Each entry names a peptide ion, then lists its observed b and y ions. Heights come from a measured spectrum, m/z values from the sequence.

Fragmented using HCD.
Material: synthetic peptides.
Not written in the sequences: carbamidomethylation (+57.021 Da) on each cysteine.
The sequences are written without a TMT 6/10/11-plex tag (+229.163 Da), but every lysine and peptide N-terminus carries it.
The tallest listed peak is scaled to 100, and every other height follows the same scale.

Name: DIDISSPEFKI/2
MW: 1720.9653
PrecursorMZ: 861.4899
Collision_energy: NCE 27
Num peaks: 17
345.20 30 b1
458.28 21 b2
489.36 14 y2
573.31 100 b3
636.43 22 y3
686.39 37 b4
765.47 2 y4
773.42 22 b5
795.94 75 b10(2+)
860.46 40 b6
949.56 17 y6
1036.59 33 y7
1086.55 14 b8
1149.67 37 y8
1233.62 4 b9
1264.70 15 y9
1377.78 8 y10

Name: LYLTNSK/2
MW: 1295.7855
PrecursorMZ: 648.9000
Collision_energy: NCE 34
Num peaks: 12
343.25 100 b1
376.28 42 y1
463.31 24 y2
506.32 60 b2
577.35 30 y3
619.40 43 b3
678.40 60 y4
720.45 20 b4
791.48 34 y5
834.49 15 b5
921.52 5 b6
954.55 71 y6

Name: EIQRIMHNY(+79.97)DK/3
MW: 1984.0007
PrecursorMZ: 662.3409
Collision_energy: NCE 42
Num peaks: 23
359.21 58 b1
376.28 100 y1
378.73 57 b4(2+)
435.27 9 b5(2+)
472.30 34 b2
491.30 19 y2
493.22 17 y5(2+)
500.79 9 b6(2+)
558.74 1 y6(2+)
569.32 15 b7(2+)
600.36 20 b3
626.35 18 b8(2+)
734.33 12 y3
747.86 3 b9(2+)
757.36 2 y9(2+)
805.37 12 b10(2+)
813.90 4 y10(2+)
848.38 17 y4
869.54 4 b5
985.43 5 y5
1000.58 4 b6
1116.47 4 y6
1137.64 2 b7

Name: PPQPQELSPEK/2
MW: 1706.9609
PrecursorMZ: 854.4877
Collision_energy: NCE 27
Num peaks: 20
327.22 12 b1
376.28 70 y1
424.28 2 b2
505.32 2 y2
552.33 100 b3
578.82 3 y8(2+)
602.37 77 y3
649.39 2 b4
689.40 34 y4
777.45 13 b5
802.49 18 y5
906.49 16 b6
931.53 6 y6
1019.57 13 b7
1059.59 1 y7
1106.60 19 b8
1156.64 36 y8
1284.70 1 y9
1332.70 8 b10
1381.75 13 y10

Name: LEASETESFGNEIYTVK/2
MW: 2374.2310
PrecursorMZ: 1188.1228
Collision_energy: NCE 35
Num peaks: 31
343.25 37 b1
376.28 100 y1
472.30 66 b2
475.34 40 y2
543.33 34 b3
576.39 56 y3
630.37 24 b4
739.46 56 y4
759.41 49 b5
852.54 21 y5
860.46 26 b6
981.58 11 y6
989.50 45 b7
1076.53 32 b8
1095.62 7 y7
1152.65 26 y8
1223.60 14 b9
1280.62 15 b10
1299.71 10 y9
1386.75 18 y10
1394.66 17 b11
1515.79 7 y11
1523.71 29 b12
1616.84 8 y12
1636.79 13 b13
1745.88 2 y13
1799.85 7 b14
1832.91 5 y14
1900.90 3 b15
1903.95 4 y15
1999.97 3 b16

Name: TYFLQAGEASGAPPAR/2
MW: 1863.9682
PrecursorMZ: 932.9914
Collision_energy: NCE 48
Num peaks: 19
175.12 56 y1
246.16 3 y2
331.22 100 b1
343.21 12 y3
440.26 43 y4
494.28 74 b2
511.30 6 y5
568.32 8 y6
641.35 57 b3
655.35 4 y7
754.43 19 b4
882.49 11 b5
912.45 3 y10
953.53 3 b6
983.49 3 y11
1010.55 3 b7
1111.55 2 y12
1139.59 1 b8
1224.63 1 y13

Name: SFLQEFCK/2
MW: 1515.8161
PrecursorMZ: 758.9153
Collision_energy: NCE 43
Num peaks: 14
317.20 100 b1
376.28 40 y1
464.27 86 b2
536.31 31 y2
577.35 43 b3
683.37 24 y3
705.41 33 b4
812.42 14 y4
834.46 23 b5
940.48 7 y5
981.52 4 b6
1053.56 4 y6
1141.55 1 b7
1200.63 2 y7